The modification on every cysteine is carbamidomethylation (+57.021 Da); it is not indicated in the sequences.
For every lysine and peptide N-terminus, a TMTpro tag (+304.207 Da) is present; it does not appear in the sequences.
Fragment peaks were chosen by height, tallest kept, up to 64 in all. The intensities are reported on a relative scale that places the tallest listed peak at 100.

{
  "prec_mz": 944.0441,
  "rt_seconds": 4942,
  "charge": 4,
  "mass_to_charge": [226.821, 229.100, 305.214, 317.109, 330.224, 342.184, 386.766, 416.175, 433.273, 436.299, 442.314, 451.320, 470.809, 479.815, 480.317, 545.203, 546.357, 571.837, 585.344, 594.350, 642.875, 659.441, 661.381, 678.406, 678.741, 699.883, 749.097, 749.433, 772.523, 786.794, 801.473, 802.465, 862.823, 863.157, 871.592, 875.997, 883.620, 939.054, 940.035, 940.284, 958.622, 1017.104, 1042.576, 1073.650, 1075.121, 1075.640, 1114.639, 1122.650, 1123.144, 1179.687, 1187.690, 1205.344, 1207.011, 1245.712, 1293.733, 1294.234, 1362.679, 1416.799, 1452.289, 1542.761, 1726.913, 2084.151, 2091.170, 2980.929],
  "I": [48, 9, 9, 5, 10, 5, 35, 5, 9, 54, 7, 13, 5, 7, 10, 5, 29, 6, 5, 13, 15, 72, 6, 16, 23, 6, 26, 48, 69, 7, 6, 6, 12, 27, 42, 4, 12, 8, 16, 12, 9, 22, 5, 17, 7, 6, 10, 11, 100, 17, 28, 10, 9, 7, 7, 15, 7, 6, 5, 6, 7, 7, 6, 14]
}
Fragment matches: y(12)^2 = 1123.144; b(4) = 659.441; b(5) = 772.523; y(12)^3 iso1 = 749.433; b(6) = 871.592; b(3) = 546.357; b(9) = 1187.690; y(15)^3 iso1 = 863.157; y(12)^3 = 749.097; y(10)^3 iso1 = 678.741; y(10)^2 = 1017.104; y(13)^2 = 1179.687; b(8) = 1073.650; y(10)^3 = 678.406; y(15)^2 iso1 = 1294.234; y(1) = 451.320; y(15)^3 = 862.823; y(2) = 883.620; y(12)-17^2 = 1114.639; b(7) = 958.622; internal PM = 229.100; b(2) = 433.273; cleaved tag = 305.214; y(8)^2 = 939.054; y(15)^2 = 1293.733; y(2)^2 = 442.314; y(13)^3 = 786.794; internal PDGVK = 801.473; internal SDN = 317.109; internal PMI = 342.184; internal VSDN = 416.175
Assignment: GALLLVSDNPMIPDGVKTEESDKK (99%)
Monoisotopic mass: 3772.1439 Da
Precursor mass error: +0.9 ppm
Share of listed intensity explained: 65%
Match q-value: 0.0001
Protein match: AMP nucleosidase (amn, Q6MNL5)
Position in protein: 201-224
Measured neutral mass: 3772.147 Da
Stretches of unproven order: G1-A2, P10-M11, P13-D14, G15-V16, K17-D22

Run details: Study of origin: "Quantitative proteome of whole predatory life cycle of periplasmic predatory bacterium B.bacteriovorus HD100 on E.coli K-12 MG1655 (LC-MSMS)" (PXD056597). Sampled organism(s): Bdellovibrio bacteriovorus HD100. The sample: strain: HD100 and K-12 MG1655; material: cell pellet; genotype: wild type; medium: Ca/HEPES buffer. Proteolysis was carried out with trypsin. Acquired on Orbitrap Fusion Lumos.